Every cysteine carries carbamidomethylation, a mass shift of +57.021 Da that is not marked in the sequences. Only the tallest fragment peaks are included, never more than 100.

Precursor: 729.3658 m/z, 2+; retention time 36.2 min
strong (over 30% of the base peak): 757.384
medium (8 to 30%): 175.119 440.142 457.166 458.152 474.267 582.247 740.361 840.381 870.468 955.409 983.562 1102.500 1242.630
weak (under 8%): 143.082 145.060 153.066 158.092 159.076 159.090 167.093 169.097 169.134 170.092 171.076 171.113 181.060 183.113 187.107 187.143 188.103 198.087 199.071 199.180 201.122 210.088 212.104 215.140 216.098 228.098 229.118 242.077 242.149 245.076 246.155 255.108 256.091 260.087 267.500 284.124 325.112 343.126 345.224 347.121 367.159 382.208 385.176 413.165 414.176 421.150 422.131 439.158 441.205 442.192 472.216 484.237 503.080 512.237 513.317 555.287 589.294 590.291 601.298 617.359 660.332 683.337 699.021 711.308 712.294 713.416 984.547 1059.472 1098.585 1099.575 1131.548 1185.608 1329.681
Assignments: y(1) +R 175.119 | y(2) +A 246.155 | y(3) +V 345.224 | y(4) +E 474.267 | y(5) +D 589.294 | y(6) +A 660.332 | y(7) +P 757.384 | y(8) +L 870.468 | y(9) +L 983.562 | y(10) +D 1098.585 | y(11) +S 1185.608 | y(12) +G 1242.630 | b(2) +QS 216.098 | y(1)-NH3 158.092 | y(7)-NH3 740.361 | b(2)-H2O 198.087 | b(2)-NH3 199.071 | b(3)-H2O 255.108 | b(3)-NH3 256.091 | b(4)-NH3 343.126 | b(5)-H2O 457.166 | b(5)-NH3 458.152 | b(7)-H2O 683.337 | a(2) 188.103 | int. SG 145.060 | int. PA 169.097 | int. VA 171.113 | int. DL-CO 201.122 | int. DL 229.118 | int. GSD-H2O 242.077 | int. DE 245.076 | int. GSD 260.087 | int. PAD 284.124 | int. SGSD 347.121 | int. PADE 413.165 | int. PADEV 512.237
Potential peptides: {"QSGSDLLPADEVAR": "very strong"}
Chemical formula: C60H100N18O24; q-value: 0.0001; Source protein: Asparagine--tRNA ligase, mitochondrial (MMYC01_203831, A0A175WCS3); Location: 278-291; Neutral mass: 1456.717 Da; Residues the ladder does not order: Q1-S2

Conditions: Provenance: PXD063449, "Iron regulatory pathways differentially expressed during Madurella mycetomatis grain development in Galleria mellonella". Material from Madurella mycetomatis was analysed. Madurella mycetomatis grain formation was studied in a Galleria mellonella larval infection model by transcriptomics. Sample details: strain: MM55; material: mycelia; treatment: iron limitation; time: 7 days; medium: iron-deplete yeast nitrogen base with glucose and glutamine, pH 6.5; extract: SDS lysate, FASP tryptic digest. Digestion: trypsin. Fragmentation was carried out by HCD, with Q Exactive as the instrument.